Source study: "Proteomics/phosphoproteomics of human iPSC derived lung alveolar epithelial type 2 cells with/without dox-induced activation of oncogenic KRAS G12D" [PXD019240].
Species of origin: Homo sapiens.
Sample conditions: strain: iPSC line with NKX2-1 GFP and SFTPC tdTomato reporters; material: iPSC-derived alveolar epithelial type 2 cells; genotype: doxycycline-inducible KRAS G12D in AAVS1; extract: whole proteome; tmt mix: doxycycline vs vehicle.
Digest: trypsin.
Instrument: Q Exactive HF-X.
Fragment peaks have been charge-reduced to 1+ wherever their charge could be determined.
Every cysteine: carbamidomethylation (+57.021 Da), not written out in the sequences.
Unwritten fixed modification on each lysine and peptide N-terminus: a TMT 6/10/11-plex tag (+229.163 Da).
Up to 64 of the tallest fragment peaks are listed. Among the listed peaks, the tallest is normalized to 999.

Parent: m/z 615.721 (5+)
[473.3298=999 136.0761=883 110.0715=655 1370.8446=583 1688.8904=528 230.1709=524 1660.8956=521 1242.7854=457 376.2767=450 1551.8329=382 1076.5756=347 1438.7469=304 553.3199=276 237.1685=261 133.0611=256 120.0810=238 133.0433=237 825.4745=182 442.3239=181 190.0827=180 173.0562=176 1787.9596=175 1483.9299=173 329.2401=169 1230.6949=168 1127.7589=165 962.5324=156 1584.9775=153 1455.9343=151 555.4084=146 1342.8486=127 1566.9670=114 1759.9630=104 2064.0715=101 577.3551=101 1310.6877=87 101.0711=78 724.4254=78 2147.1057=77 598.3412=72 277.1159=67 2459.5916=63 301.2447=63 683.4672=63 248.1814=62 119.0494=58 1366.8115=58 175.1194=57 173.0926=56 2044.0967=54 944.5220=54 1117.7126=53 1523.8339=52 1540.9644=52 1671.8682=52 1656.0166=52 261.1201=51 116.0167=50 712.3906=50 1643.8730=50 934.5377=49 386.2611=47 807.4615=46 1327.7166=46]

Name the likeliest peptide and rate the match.
VFTFTHNPHQLHVFETCYNPK [0.99]

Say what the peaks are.
101.0711 (imm Q), 110.0715 (imm H), 120.0810 (imm F), 133.0433 (imm C(cam)), 136.0761 (imm Y), 230.1709 (tag ion), 237.1685 (y2(2+)), 301.2447 (a1), 329.2401 (b1), 376.2767 (y1), 473.3298 (y2), 577.3551 (b3), 712.3906 (int PHQLHV), 724.4254 (b4), 807.4615 (b5-H2O), 825.4745 (b5), 934.5377 (a6), 944.5220 (b6-H2O), 962.5324 (b6), 1076.5756 (b7), 1310.6877 (b9), 1438.7469 (b10), 1523.8339 (a11), 1551.8329 (b11), 1660.8956 (a12), 1671.8682 (b12-NH3), 1688.8904 (b12), 1759.9630 (a13), 1787.9596 (b13), 2064.0715 (b15), 2147.1057 (b16-H2O)

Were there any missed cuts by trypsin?
No site was missed.